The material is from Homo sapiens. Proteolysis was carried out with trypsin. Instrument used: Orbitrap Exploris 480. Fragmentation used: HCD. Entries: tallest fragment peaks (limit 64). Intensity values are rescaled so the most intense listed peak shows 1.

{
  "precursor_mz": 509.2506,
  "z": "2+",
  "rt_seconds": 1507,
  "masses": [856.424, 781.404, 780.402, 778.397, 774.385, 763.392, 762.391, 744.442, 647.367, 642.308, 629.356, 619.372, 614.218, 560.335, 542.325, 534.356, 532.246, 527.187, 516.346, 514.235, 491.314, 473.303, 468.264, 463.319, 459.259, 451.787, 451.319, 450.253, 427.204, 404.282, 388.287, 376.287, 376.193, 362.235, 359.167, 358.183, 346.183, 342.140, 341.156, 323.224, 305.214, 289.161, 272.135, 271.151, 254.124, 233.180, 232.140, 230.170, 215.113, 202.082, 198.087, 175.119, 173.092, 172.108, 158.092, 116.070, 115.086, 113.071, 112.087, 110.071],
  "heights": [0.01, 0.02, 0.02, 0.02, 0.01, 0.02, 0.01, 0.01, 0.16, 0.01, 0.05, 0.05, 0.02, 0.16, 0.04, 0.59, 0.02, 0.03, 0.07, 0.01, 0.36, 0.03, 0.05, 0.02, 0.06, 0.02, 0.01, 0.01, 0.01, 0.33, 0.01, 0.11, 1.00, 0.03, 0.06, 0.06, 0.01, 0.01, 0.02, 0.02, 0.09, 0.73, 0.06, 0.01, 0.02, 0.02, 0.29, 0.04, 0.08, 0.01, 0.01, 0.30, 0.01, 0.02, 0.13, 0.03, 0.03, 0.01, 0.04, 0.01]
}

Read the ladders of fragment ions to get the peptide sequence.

Given a precursor m/z of 509.2506 and a charge of 2+, the neutral mass equals 1016.487 Da.

y series read C-terminus first; origin at water plus a proton (19.018):
y1 175.119: +156.101 = R
y2 232.140: +57.021 = G
y3 289.161: +57.021 = G
y4 376.193: +87.032 = S
y5 527.187: +150.994 = C(+47.98)
y6 614.218: +87.031 = S
Gap from the last y ion to MH+: 403.28 = V with the terminal +304.21

Starting from a proton (1.007), the b series reads from the N-terminus:
b1 404.282: +403.275 = V with the terminal +304.21
b2 491.314: +87.032 = S
b3 642.308: +150.994 = C(+47.98)

Peptide match [TMTpro]-VSC[Trioxidation]SGGR; calc. mass 1016.488 Da.

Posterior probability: 0.90
Fragment annotation: {"376.193": "y_4", "289.161": "y_3", "491.314": "b_2", "404.282": "b_1", "175.119": "y_1", "232.140": "y_2", "158.092": "y_1-NH3", "376.287": "a_1", "305.214": "intact tag", "215.113": "y_2-NH3", "358.183": "y_4-H2O", "359.167": "y_4-NH3", "272.135": "y_3-NH3", "112.087": "immonium R-NH3", "473.303": "b_2-H2O", "527.187": "y_5", "463.319": "a_2", "614.218": "y_6", "202.082": "internal-SGG", "642.308": "b_3", "271.151": "y_3-H2O"}